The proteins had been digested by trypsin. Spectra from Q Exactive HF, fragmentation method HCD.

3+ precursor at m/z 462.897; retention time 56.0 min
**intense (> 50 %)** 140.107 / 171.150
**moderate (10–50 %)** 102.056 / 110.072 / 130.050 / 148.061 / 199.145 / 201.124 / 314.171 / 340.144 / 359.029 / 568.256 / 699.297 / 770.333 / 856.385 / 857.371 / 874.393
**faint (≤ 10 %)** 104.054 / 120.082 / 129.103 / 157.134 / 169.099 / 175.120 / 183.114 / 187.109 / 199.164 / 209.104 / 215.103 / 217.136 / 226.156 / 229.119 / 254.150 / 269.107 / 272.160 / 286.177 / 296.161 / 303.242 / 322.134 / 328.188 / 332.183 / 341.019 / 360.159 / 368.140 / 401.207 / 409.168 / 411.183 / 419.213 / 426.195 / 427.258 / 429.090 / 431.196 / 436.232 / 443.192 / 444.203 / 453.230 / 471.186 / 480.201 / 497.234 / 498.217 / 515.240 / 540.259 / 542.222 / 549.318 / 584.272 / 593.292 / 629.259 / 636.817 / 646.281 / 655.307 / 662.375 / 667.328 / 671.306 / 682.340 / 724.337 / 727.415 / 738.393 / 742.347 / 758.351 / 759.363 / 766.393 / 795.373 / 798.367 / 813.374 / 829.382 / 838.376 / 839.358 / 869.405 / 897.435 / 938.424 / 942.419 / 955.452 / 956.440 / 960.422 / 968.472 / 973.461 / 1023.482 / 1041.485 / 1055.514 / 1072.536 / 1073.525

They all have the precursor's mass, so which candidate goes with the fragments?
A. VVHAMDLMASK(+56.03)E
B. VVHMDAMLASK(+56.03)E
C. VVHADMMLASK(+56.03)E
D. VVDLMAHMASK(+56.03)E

Answer D: VVDLMAHMASK(+56.03)E. Tally of matched b and y ions: 8 for A, 7 for B, 7 for C and 14 for D.

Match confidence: probable
Fragment matches: 148.061 -> y_1 +E | 332.183 -> y_2 +K(+56.03) | 419.213 -> y_3 +S | 758.351 -> y_6 +HMA | 829.382 -> y_7 +A | 960.422 -> y_8 +M | 1073.525 -> y_9 +L | 199.145 -> b_2 +VV | 314.171 -> b_3 +D | 427.258 -> b_4 +L | 766.393 -> b_7 +MAH | 897.435 -> b_8 +M | 968.472 -> b_9 +A | 1055.514 -> b_10 +S | 130.050 -> y_1-H2O | 401.207 -> y_3-H2O | 942.419 -> y_8-H2O | 296.161 -> b_3-H2O | 171.150 -> a_2 | 286.177 -> a_3 | 738.393 -> a_7 | 328.188 -> int(VDL) | 340.144 -> int(MAH) | 360.159 -> int(DLM) | 411.183 -> int(AHMA) | 431.196 -> int(DLMA) | 453.230 -> int(LMAH) | 471.186 -> int(MAHM) | 102.056 -> E immonium | 104.054 -> M immonium | 110.072 -> H immonium